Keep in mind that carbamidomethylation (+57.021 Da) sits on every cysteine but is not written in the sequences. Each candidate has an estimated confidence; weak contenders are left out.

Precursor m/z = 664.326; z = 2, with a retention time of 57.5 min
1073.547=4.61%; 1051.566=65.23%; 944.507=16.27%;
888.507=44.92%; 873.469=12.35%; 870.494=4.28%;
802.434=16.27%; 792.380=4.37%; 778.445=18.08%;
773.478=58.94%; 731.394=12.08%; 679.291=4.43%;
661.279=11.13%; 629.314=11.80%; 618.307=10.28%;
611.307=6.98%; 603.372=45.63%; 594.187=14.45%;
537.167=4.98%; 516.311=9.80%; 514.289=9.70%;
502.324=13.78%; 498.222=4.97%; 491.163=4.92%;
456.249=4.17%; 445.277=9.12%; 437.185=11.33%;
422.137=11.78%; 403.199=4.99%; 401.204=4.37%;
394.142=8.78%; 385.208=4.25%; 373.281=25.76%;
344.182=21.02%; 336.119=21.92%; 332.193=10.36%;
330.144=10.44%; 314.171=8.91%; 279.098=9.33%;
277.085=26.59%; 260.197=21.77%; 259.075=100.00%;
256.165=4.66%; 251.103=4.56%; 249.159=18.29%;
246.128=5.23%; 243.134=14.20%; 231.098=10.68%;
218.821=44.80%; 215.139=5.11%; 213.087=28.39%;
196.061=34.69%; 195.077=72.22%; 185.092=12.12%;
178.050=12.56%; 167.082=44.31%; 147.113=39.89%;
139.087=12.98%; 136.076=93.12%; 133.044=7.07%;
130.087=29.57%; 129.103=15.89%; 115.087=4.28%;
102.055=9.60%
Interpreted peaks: 259.075 [b2-H2O] | 136.076 [Y immonium] | 1051.566 [y9] | 773.478 [y7] | 603.372 [y5] | 888.507 [y8] | 147.113 [y1] | 130.087 [y1-NH3] | 213.087 [b2-CH4SO] | 277.085 [b2] | 373.281 [y3] | 336.119 [internal YDG] | 260.197 [y2] | 344.182 [internal ITE] | 129.103 [y1-H2O] | 594.187 [b5-H2O] | 243.134 [internal EL] | 502.324 [y4] | 422.137 [b3-H2O] | 661.279 [b6-CH4SO] | 231.098 [internal TE] | 102.055 [a1] | 279.098 [internal YD] | 215.139 [internal IT] | 537.167 [b4-H2O] | 251.103 [internal YD-CO] | 401.204 [internal GITE] | 870.494 [y8-H2O]
Top hit: EM(+15.99)YDGITELIK
How sure: very high, 99%
Close rivals: none close
PTMs: oxidation on M2 | Formula: C58H94N12O21S | Theoretical neutral mass: 1326.6377 Da | Explained intensity: 61% | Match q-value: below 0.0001 | Source protein: Arginine kinase 1 (Argk1, P48610) | Residues: 341-351 | Organism: Drosophila melanogaster | Measured neutral mass: 1326.637 Da
Further peaks fit a co-eluting peptide: AALEAAAIAEAEAK [z=2] - 256.165 [b3] | 385.208 [b4] | 456.249 [b5] | 618.307 [y6] | 731.394 [y7] | 802.434 [y8] | 873.469 [y9] | 944.507 [y10] | 1073.547 [y11]

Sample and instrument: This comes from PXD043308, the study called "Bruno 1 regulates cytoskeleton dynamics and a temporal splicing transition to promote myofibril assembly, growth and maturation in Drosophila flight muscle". Sample species: Drosophila melanogaster. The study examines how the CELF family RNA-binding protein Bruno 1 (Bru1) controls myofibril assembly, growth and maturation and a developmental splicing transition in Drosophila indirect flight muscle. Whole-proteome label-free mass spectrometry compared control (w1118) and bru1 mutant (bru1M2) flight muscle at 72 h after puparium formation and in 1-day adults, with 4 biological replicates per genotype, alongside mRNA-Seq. Digestion enzyme: trypsin. The fragmentation method was HCD, and the measurements were made on Q Exactive HF.